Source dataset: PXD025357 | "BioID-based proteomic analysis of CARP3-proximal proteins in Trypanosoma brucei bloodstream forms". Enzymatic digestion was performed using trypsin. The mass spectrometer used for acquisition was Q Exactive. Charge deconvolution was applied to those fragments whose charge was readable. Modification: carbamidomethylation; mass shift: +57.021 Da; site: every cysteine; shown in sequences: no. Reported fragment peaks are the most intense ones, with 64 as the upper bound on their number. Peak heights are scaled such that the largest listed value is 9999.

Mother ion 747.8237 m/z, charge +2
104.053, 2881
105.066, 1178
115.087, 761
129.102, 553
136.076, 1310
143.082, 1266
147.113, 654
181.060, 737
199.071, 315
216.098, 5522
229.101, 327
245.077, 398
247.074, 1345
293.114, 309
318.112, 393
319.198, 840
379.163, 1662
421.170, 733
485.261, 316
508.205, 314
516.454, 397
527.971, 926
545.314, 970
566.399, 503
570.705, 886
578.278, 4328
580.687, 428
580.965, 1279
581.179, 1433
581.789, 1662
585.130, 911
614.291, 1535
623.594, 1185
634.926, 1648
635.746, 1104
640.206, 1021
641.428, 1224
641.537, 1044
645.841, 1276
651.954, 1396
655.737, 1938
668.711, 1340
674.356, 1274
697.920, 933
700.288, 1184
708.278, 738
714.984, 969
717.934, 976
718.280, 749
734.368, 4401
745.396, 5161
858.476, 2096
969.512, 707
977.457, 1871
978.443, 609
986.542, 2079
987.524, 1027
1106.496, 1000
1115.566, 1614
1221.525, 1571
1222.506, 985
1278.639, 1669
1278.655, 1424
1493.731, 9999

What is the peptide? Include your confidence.
AAMDENEGVGSDATK
Certainty: confident

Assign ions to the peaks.
y1 147.113
y3 319.198
y6 578.278
y8 734.368
y10 977.457
y11 1106.496
y12 1221.525
b2 143.082
y1-H2O 129.102
a2 115.087
AMD internal 318.112
immonium M 104.053

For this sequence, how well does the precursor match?
Computed m/z 747.8225, giving +1.6 ppm error.